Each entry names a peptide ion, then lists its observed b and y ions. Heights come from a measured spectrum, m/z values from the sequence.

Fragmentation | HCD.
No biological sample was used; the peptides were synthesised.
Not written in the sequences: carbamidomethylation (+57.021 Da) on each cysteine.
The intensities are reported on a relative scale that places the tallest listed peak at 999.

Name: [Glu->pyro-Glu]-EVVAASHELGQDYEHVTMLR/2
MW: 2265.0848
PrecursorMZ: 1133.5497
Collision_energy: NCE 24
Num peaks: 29
175.119 380 y1
288.203 110 y2
310.176 120 b3
381.213 310 b4
419.243 190 y3
452.250 130 b5
520.291 599 y4
539.282 110 b6
619.360 210 y5
676.341 400 b7
756.419 509 y6
805.384 999 b8
864.412 689 y14(2+)
885.461 190 y7
907.928 509 y15(2+)
918.468 759 b9
943.447 450 y16(2+)
975.489 180 b10
978.965 350 y17(2+)
1048.524 799 y8
1103.548 420 b11
1163.551 290 y9
1218.575 509 b12
1291.610 140 y10
1348.631 799 y11
1381.638 80 b13
1461.715 589 y12
1510.681 210 b14
1590.758 300 y13

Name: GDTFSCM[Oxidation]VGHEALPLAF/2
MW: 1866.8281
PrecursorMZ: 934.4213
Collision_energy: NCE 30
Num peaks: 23
166.086 160 y1
237.123 250 y2
274.103 100 b3
350.207 80 y3
421.172 10 b4
447.260 999 y4
554.713 10 b10(2+)
560.344 70 y5
619.234 50 b11(2+)
654.753 140 b12(2+)
711.295 80 b13(2+)
759.821 370 b14(2+)
816.363 70 b15(2+)
851.882 20 b16(2+)
954.504 20 y9
971.360 10 b9
1108.419 80 b10
1200.608 20 y11
1237.461 110 b11
1308.498 390 b12
1421.582 749 b13
1447.671 20 y13
1631.719 20 b15

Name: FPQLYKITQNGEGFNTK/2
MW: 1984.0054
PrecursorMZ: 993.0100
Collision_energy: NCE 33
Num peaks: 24
147.113 223 y1
245.128 329 b2
248.160 423 y2
362.203 599 y3
373.187 764 b3
486.271 811 b4
509.272 259 y4
566.293 764 y5
649.334 458 b5
668.846 82 y12(2+)
695.336 59 y6
752.357 423 y7
777.429 341 b6
806.920 118 y14(2+)
866.400 458 y8
890.513 282 b7
919.476 388 y16(2+)
919.957 717 b16(2+)
991.561 106 b8
994.459 376 y9
1095.506 999 y10
1208.591 729 y11
1336.686 552 y12
1499.749 329 y13

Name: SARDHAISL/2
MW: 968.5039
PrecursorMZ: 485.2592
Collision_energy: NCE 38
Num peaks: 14
110.071 100 imm. H
132.102 170 y1
159.076 10 b2
219.134 280 y2
284.135 999 b5(2+)
315.178 40 b3
319.654 669 b6(2+)
376.196 50 b7(2+)
419.712 40 b8(2+)
430.204 190 b4
567.263 799 b5
638.300 839 b6
751.385 70 b7
838.417 10 b8

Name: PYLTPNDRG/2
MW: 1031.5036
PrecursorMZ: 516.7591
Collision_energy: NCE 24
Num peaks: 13
232.140 40 y2
261.123 739 b2
330.159 10 y6(2+)
374.207 370 b3
461.210 10 y4
468.233 40 y8(2+)
475.255 270 b4
479.243 20 b8(2+)
558.263 769 y5
659.311 659 y6
772.395 999 y7
801.378 10 b7
935.458 270 y8